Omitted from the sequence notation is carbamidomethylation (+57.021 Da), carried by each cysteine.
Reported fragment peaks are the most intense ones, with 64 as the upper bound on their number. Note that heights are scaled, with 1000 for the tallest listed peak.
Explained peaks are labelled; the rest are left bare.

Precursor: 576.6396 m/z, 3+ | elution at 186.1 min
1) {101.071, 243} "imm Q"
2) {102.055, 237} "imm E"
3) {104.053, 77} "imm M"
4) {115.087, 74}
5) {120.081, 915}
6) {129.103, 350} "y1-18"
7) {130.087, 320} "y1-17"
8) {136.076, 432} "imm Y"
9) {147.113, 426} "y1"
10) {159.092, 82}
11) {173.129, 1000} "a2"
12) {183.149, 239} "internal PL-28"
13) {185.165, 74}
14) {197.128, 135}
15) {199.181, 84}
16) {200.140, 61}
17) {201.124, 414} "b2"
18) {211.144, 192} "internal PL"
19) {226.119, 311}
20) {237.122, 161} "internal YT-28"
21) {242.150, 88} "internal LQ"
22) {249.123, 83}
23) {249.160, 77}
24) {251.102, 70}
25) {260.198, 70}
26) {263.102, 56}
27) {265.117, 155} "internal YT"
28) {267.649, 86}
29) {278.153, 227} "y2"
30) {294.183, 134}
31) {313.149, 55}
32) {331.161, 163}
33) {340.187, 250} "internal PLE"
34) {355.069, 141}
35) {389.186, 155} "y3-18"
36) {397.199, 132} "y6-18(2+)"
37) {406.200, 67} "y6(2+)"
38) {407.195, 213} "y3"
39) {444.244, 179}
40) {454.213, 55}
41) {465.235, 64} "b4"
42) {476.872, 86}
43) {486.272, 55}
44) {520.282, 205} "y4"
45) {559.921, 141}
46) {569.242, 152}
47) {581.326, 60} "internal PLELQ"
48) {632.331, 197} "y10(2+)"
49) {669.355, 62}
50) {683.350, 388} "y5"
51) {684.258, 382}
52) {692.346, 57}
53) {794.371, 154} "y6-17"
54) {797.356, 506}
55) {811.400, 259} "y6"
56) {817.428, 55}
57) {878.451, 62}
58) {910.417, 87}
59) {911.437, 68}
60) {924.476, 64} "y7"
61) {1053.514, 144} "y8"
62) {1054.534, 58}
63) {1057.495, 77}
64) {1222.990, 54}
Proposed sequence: SIYTPLELQYIEMK
Estimated confidence: 0.99
Other candidates: none
Mods: none
Calculated monoisotopic mass: 1726.8852 Da
Protein match: DNA mismatch repair protein Msh3 (MSH3, P20585)
Protein's organism: Homo sapiens
Observed mass: 1726.897 Da

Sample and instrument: Taxonomy: Homo sapiens. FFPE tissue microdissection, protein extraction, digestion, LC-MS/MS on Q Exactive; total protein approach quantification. The protease used was trypsin. Dissociation method: HCD.